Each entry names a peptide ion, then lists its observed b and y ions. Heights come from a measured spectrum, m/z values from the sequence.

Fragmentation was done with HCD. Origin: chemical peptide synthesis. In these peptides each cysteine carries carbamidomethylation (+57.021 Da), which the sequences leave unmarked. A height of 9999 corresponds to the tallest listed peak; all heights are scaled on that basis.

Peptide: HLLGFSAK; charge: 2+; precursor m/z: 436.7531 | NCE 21
```
622.356 | 9999 = y6
251.150 | 7499 = b2
735.440 | 4199 = y7
509.272 | 1800 = y5
147.113 | 1500 = y1
726.393 | 1200 = b7
218.150 | 700 = y2
364.234 | 700 = b3
655.356 | 700 = b6
305.182 | 500 = y3
568.324 | 400 = b5
421.256 | 200 = b4
452.250 | 200 = y4
```

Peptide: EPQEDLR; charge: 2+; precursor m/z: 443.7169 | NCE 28
```
532.273 | 9999 = y4
403.230 | 8280 = y3
660.331 | 6772 = y5
288.203 | 6020 = y2
379.196 | 3872 = y6(2+)
175.119 | 3440 = y1
330.669 | 1720 = y5(2+)
```

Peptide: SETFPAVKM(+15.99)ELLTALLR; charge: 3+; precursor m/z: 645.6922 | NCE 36
```
217.082 | 9999 = b2
573.372 | 9799 = y5
686.456 | 8998 = y6
735.939 | 6899 = y13(2+)
318.130 | 5000 = b3
928.583 | 4299 = y8
175.119 | 3701 = y1
472.324 | 3601 = y4
799.540 | 3401 = y7
1075.618 | 2800 = y9
602.360 | 2099 = y10(2+)
1203.713 | 1999 = y10
288.203 | 1200 = y2
401.287 | 1200 = y3
651.894 | 1100 = y11(2+)
1136.529 | 1100 = b10
809.473 | 500 = y14(2+)
1302.781 | 400 = y11
```

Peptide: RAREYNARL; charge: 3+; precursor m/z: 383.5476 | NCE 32
```
395.701 | 9999 = b6(2+)
473.283 | 9286 = y4
431.220 | 7143 = b7(2+)
359.240 | 6430 = y3
496.767 | 6430 = y8(2+)
192.627 | 4284 = b3(2+)
228.146 | 3571 = b2
257.148 | 3571 = b4(2+)
636.346 | 3571 = y5
132.102 | 2142 = y1
338.680 | 2142 = b5(2+)
288.203 | 1428 = y2
765.389 | 1428 = y6
```